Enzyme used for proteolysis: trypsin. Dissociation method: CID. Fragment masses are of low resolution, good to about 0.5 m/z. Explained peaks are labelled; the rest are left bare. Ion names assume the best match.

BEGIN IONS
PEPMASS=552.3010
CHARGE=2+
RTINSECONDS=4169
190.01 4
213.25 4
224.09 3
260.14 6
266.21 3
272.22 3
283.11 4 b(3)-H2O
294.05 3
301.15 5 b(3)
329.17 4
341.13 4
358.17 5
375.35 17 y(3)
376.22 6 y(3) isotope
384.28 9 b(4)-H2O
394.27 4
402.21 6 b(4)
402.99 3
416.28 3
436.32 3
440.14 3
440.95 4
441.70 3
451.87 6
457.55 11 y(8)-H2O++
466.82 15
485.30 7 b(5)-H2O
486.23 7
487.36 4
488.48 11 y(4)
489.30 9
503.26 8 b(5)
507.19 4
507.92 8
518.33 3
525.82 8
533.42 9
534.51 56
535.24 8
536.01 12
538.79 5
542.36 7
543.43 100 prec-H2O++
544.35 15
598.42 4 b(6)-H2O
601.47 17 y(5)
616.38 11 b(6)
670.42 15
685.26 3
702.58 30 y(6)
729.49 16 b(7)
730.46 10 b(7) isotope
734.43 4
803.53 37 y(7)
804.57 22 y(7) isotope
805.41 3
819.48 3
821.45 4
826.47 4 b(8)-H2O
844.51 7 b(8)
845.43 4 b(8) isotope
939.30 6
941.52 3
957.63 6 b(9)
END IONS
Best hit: DGQTTLLDLK
How sure: confident, 99%
Close rivals: none
Molecular formula: C47H82N12O18
Precursor mass error: +0.4 ppm
Precursor neutral mass: 1102.587 Da
Order taken from the database: D1-Q3